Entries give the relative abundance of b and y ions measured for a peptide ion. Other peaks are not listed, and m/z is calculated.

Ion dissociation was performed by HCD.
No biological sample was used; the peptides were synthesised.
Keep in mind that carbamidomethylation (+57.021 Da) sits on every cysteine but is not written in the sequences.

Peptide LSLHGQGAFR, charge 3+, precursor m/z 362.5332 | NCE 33
161.60 1 y2++
175.12 20 y1
201.12 4 b2
226.14 1 b4++
322.19 7 y2
347.19 1 b7++
386.70 100 y7++
393.22 3 y3
443.24 3 y8++
450.25 18 y4
451.27 3 b4
486.75 5 y9++
508.29 1 b5
578.30 12 y5
635.33 79 y6
693.37 1 b7
772.38 15 y7
885.47 1 y8

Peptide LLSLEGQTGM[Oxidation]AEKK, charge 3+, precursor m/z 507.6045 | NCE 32
147.11 9 y1
227.18 28 b2
275.21 11 y2
314.21 5 b3
390.70 2 y7++
454.73 1 y8++
475.29 4 y4
483.24 15 y9++
547.76 28 y10++
604.30 17 y11++
622.32 3 y5
647.82 100 y12++
679.34 10 y6
704.36 22 y13++
780.39 13 y7
908.45 2 y8
965.47 15 y9
1094.51 10 y10

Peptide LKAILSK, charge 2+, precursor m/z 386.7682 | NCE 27
147.11 9 y1
234.14 27 y2
242.19 17 b2
266.18 1 y5++
313.22 6 b3
313.72 1 b6++
330.23 33 y6++
347.23 22 y3
426.31 5 b4
460.31 10 y4
531.35 100 y5
539.39 2 b5
626.42 1 b6
659.45 25 y6

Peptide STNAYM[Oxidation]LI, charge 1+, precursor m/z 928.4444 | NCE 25
303.13 16 b3
374.17 69 b4
392.22 85 y3
537.23 54 b5
555.28 45 y4
684.27 100 b6
740.36 9 y6
797.35 76 b7